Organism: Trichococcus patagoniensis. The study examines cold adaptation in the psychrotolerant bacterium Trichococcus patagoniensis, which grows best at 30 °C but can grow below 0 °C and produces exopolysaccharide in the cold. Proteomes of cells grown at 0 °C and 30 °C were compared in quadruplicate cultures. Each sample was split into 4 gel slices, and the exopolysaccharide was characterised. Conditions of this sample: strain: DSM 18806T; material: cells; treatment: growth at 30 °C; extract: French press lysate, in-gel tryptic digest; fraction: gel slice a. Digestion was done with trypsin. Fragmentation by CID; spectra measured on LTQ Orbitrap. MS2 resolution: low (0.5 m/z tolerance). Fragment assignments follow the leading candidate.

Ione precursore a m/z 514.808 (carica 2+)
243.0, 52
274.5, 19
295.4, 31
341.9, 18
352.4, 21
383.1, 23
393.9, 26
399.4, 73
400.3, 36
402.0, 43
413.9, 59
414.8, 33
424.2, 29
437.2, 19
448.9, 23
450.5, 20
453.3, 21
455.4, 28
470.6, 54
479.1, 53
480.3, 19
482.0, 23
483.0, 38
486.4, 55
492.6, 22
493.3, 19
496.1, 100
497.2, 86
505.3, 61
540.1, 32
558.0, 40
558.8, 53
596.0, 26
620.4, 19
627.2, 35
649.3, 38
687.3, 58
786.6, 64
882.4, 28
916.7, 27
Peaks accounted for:
ion	m/z
b2	243.0
b3	341.9
y7++	393.9
y3	402.0
b4-H2O	453.3
y5	558.0
b6	627.2
y6	687.3
y7	786.6
b8	882.4
Assignment: IEVEGVRVK
Match confidence: very high
Mods: none; Formula: C45H81N13O14; Calculated monoisotopic mass: 1027.6026 Da; Intensity explained: 25%; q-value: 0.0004; Protein's organism: Trichococcus patagoniensis; Precursor neutral mass: 1027.601 Da